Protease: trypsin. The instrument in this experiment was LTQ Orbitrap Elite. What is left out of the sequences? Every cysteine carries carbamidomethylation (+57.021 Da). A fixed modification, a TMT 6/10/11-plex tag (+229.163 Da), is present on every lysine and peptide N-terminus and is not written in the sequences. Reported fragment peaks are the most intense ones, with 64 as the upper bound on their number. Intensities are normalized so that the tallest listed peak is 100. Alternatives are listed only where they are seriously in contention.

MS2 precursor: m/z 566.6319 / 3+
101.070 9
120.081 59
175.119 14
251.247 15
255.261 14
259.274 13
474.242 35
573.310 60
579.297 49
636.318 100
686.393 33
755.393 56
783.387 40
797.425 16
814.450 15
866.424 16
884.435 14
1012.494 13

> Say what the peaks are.
m/z 101.07: imm. Q
m/z 120.08: imm. F
m/z 175.12: y1
m/z 474.24: y4
m/z 573.31: y5
m/z 579.30: b3
m/z 636.32: b4
m/z 686.39: y6
m/z 755.39: a5
m/z 783.39: b5
m/z 797.43: y7-NH3
m/z 814.45: y7
m/z 866.42: b6-H2O
m/z 884.44: b6
m/z 1012.49: b7

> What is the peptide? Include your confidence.
SFDGFTQIVANNR (99%)

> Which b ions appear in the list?
b3, b4, b5, b6 and b7.

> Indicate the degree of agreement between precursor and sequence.
We calculate m/z 566.6318, so the error is +0.2 ppm.

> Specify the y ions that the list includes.
y1, y4, y5, y6 and y7.